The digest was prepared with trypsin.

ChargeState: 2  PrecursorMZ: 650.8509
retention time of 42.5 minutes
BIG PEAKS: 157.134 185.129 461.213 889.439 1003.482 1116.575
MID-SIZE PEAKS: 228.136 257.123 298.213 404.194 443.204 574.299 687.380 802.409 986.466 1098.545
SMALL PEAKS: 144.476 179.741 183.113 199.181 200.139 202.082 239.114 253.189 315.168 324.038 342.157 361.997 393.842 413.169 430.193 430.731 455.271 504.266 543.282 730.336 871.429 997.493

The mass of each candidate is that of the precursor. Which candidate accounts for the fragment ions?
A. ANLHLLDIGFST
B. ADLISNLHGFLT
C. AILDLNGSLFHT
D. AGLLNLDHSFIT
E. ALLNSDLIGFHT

Answer: E (ALLNSDLIGFHT).

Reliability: 0.99
Peaks accounted for: a2 = 157.13 | b2 = 185.13 | int. LN-CO = 200.14 | int. NS = 202.08 | int. LN = 228.14 | y2-H2O = 239.11 | y2 = 257.12 | b3 = 298.21 | int. LNS = 315.17 | int. GFH = 342.16 | y3 = 404.19 | int. LNSD = 430.19 | y4-H2O = 443.20 | y4 = 461.21 | y5 = 574.30 | y6 = 687.38 | y7 = 802.41 | y8-H2O = 871.43 | y8 = 889.44 | y9-NH3 = 986.47 | y9 = 1003.48 | y10 = 1116.58